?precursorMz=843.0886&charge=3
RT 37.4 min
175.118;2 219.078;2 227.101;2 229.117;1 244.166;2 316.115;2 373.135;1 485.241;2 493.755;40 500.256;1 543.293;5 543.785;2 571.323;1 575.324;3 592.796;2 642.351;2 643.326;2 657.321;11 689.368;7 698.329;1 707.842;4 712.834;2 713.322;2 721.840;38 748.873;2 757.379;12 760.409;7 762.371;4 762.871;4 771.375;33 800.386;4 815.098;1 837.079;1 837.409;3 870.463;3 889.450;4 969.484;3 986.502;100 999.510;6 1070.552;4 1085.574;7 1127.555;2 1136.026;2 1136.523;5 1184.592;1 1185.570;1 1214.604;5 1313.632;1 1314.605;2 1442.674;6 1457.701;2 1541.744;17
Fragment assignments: 175.118 (y1); 575.324 (y6); 689.368 (y7); 760.409 (y8); 889.450 (y9); 986.502 (y10); 493.755 (y10^2); 1085.574 (y11); 543.293 (y11^2); 1214.604 (y12); 1457.701 (y15); 1136.026 (y23^2); 800.386 (y24^3); 571.323 (b5); 642.351 (b6); 757.379 (b7); 870.463 (b8); 999.510 (b9); 500.256 (b9^2); 1070.552 (b10); 1127.555 (b11); 1184.592 (b12); 592.796 (b12^2); 1313.632 (b13); 657.321 (b13^2); 1442.674 (b14); 721.840 (b14^2); 1541.744 (b15); 771.375 (b15^2); 969.484 (y10-NH3); 485.241 (y10-NH3^2); 712.834 (b14-H2O^2); 713.322 (b14-NH3^2); 762.371 (b15-H2O^2); 762.871 (b15-NH3^2); 837.079 (precursor-H2O^3); 837.409 (precursor-NH3^3); 227.101 (int(PE)); 229.117 (int(DL)); 316.115 (int(EAD)); 373.135 (int(GGEE)); 1136.523 (y23^2 M+1)
Suggested sequence: KKGQEADLEAGGEEVPEANGSAGKR
Confidence: confident
Other candidates: none found
Theoretical neutral mass: 2526.2310 Da; Intensity explained: 95%; Cleavages seen: 18 of 24; Protein's organism: Homo sapiens

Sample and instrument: The biological source of the sample is Homo sapiens. Sample details: strain: HEK293T; material: cells. Proteolysis: trypsin. Fragmentation: HCD.